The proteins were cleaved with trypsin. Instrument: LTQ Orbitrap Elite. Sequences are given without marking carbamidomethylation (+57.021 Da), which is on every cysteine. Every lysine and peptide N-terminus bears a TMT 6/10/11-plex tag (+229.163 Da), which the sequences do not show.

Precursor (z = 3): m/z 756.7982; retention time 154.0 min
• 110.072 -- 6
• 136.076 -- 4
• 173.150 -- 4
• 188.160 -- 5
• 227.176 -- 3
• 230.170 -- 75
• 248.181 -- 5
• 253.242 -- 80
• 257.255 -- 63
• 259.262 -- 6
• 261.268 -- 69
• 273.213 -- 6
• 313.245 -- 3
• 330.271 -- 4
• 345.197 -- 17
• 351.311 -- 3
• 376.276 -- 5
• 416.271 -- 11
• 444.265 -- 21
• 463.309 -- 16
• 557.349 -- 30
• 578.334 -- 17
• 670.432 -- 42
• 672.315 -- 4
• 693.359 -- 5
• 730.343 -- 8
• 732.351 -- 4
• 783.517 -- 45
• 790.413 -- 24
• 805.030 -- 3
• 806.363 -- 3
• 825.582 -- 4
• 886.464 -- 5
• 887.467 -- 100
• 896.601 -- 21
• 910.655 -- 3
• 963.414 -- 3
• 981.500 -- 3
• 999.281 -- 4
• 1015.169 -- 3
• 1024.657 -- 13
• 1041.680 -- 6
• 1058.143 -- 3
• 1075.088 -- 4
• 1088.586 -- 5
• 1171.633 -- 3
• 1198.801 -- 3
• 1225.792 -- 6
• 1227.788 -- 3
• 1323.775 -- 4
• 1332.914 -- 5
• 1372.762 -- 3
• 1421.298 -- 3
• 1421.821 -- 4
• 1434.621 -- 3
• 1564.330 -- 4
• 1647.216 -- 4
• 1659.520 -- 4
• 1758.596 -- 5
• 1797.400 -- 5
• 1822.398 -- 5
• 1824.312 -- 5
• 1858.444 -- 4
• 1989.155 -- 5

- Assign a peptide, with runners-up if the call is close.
  DVILLLQKPPDDSK
P(correct): 0.99
Next best: none found

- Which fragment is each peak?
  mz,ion
227.176,internal-IL
230.170,cleaved tag
345.197,b1
376.276,y1
416.271,a2
444.265,b2
463.309,y2
557.349,b3
578.334,y3
670.432,b4
693.359,y4
783.517,b5
790.413,y5
887.467,y6
896.601,b6
1024.657,b7

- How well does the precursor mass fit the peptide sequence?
  The expected m/z is 756.7976, making the error +0.8 ppm.

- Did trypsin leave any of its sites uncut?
  None present.

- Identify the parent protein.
  Sperm-associated antigen 17 (MGAL_10B059837, A0A8B6EU46), residues 285 to 298.